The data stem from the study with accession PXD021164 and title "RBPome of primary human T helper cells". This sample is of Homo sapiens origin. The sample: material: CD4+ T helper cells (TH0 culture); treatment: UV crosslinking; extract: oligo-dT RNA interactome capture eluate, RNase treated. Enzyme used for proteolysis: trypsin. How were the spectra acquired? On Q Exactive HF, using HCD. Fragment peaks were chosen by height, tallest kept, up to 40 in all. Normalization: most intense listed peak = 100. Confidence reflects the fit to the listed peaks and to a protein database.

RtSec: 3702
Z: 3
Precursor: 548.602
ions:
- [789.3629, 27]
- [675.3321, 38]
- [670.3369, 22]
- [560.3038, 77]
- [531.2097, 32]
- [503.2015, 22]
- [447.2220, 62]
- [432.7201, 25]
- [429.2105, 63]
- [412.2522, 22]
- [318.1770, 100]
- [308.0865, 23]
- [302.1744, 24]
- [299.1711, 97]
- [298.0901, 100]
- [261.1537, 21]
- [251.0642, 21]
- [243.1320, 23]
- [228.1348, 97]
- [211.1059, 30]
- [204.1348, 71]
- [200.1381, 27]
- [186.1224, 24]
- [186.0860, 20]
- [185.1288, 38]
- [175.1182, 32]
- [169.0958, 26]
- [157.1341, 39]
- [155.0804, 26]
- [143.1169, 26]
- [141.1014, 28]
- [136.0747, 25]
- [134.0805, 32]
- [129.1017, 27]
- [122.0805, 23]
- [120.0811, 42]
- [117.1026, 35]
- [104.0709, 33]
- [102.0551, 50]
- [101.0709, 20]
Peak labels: y2 +NK = 261.1537 | y3 +E[Carbamidomethyl] = 447.2220 | y4 +L = 560.3038 | y5 +D = 675.3321 | y6 +N = 789.3629 | b2 +VQ = 228.1348 | b3 +A = 299.1711 | b4 +L = 412.2522 | b6 +EE = 670.3369 | y1-H2O = 129.1017 | y3-H2O = 429.2105 | b2-NH3 = 211.1059 | a2 = 200.1381 | Q immonium = 101.0709 | E immonium = 102.0551
Possible peptides:
- VQALEEANNDLE[Carbamidomethyl]NK - about even
- VQALEEANNDLENK[Carbamidomethyl] - less likely